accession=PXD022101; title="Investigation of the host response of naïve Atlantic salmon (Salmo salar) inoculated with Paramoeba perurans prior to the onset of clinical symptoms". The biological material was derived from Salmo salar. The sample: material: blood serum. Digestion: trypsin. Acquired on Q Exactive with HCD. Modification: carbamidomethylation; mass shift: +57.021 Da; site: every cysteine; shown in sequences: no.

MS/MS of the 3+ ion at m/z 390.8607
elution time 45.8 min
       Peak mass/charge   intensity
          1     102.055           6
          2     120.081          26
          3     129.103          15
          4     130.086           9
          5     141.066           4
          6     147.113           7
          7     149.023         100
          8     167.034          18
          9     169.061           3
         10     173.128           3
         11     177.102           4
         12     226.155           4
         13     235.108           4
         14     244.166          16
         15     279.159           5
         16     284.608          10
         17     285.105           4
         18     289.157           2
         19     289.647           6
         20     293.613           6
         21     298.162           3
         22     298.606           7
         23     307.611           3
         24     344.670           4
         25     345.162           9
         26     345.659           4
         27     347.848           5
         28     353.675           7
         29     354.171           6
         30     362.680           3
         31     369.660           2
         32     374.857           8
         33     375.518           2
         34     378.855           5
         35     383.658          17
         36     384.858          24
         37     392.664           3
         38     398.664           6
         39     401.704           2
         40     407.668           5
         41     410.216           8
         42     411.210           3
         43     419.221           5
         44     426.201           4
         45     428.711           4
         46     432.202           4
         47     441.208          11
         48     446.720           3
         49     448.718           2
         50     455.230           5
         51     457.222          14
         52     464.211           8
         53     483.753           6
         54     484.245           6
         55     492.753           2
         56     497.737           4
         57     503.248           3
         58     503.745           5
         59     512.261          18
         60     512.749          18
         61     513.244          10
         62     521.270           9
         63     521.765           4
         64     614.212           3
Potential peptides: {"EGFLELSLPK plus a calcium ion in place of two protons (+37.947 Da), site not determined": 0.90}
Protein: Angiotensinogen (ANGT, B5X4A7) | Location: 348-357 | Protein's organism: Salmo salar | Measured neutral mass: 1169.560 Da
Annotated peaks:
147.113 → y1+
244.166 → y2+
362.680 → y6++
419.221 → y7++
492.753 → y8++
521.270 → y9++
347.848 → y9+++
614.212 → b5+
129.103 → y1-H2O+
130.086 → y1-NH3+
226.155 → y2-H2O+
353.675 → y6-H2O++
354.171 → y6-NH3++
410.216 → y7-H2O++
483.753 → y8-H2O++
484.245 → y8-NH3++
512.261 → y9-H2O++
512.749 → y9-NH3++
169.061 → b2-H2O+
102.055 → a1+
384.858 → precursor-H2O+++
120.081 → imm F